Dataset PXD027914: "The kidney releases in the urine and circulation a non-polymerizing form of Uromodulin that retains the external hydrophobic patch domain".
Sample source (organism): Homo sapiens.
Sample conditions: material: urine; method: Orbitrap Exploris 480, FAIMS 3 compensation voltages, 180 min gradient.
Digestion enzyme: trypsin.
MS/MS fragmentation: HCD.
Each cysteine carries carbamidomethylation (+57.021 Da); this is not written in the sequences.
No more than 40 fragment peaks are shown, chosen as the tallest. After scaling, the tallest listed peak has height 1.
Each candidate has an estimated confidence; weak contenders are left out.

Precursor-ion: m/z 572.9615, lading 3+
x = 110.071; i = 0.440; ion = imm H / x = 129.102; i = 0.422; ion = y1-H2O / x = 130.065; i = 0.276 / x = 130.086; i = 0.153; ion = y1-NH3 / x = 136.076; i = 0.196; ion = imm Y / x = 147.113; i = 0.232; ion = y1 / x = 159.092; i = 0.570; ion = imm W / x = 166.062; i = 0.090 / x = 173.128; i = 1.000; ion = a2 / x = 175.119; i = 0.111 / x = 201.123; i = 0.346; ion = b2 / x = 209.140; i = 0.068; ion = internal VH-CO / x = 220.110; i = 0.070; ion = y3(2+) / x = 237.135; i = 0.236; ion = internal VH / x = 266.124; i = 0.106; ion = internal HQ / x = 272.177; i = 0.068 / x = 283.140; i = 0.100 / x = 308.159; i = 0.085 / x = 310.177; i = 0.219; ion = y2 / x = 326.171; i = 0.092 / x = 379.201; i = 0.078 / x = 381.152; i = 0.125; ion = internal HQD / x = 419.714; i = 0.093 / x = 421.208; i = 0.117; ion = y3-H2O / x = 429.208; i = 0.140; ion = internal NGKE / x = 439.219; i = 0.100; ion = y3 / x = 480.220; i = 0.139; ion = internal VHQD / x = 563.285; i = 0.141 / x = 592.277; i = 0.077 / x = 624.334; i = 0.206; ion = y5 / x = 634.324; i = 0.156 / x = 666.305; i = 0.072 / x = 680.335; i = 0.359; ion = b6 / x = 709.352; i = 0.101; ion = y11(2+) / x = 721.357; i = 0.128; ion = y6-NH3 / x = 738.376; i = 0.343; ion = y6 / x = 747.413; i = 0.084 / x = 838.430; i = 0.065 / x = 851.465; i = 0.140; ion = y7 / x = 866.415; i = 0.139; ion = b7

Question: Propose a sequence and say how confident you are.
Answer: TVVHQDWLNGKEYK (0.99)

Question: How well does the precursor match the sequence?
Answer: The m/z should be 572.9616 in theory, so the error is -0.3 ppm.

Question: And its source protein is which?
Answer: Immunoglobulin heavy constant gamma 2 (IGHG2, P01859), residues 186 to 199.